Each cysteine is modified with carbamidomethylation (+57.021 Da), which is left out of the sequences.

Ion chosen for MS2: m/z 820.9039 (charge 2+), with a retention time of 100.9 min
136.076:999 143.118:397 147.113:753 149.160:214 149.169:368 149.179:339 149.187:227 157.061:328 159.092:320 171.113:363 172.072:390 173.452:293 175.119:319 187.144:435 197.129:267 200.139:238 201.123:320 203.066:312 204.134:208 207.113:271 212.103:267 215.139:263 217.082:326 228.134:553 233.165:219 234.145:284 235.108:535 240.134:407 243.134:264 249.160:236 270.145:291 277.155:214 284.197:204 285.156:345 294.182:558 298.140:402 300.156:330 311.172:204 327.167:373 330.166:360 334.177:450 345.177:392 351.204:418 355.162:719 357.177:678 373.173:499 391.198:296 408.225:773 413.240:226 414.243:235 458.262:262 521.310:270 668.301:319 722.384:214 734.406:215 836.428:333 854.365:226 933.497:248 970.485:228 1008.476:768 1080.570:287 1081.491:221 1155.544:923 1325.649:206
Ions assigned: 147.113 is y1 +K, 294.182 is y2 +F, 408.225 is y3 +N, 521.310 is y4 +I, 722.384 is y6 +SN, 836.428 is y7 +N, 1008.476 is y9 +GD, 1155.544 is y10 +F, 1325.649 is y12 +GI, 203.066 is b2 +N[Deamidated]S, 373.173 is b4 +IG, 277.155 is y2-17, 391.198 is y3-17, 298.140 is b3-18, 355.162 is b4-18, 345.177 is a4, 284.197 is int IGI
Call: N[Deamidated]SIGIFGDNSNINFK (almost certain)
Share of listed intensity explained: 33%
Species: Fusobacterium nucleatum
Stretches of unproven order: N1-S2, G7-D8, S10-N11

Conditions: Source organism: Fusobacterium nucleatum subsp. nucleatum ATCC 23726. The sample: strain: ATCC 23726; material: cells; genome: NZ_CP028109.1. Enzyme: trypsin. Spectra from Orbitrap Fusion, fragmentation method HCD.